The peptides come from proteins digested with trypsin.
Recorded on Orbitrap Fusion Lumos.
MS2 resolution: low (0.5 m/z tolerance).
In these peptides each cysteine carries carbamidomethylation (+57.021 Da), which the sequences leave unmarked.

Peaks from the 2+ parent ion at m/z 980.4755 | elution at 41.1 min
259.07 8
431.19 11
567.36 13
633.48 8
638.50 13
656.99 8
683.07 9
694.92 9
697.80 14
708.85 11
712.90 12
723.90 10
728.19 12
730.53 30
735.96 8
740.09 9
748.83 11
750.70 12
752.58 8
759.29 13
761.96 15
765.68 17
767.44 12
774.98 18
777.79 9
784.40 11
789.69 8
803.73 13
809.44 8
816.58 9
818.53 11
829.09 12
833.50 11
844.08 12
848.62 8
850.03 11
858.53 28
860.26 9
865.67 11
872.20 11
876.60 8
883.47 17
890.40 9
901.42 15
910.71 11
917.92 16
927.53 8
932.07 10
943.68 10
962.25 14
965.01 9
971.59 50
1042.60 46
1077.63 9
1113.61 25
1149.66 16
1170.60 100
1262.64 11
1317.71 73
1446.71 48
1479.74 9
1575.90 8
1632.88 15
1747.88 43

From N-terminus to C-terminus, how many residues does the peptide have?
It has 18 residues.

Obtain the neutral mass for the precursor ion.
1958.936 Da, found by subtracting 1.00728 from the m/z and multiplying the difference by 2.

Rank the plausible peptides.
* IVDGEEFGAALQYFTGSR (high)

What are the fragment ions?
567.36 y5 | 723.90 y13^2 | 730.53 y6 | 858.53 y7 | 1042.60 y9 | 1113.61 y10 | 1170.60 y11 | 1317.71 y12 | 1446.71 y13 | 1575.90 y14 | 1632.88 y15 | 1747.88 y16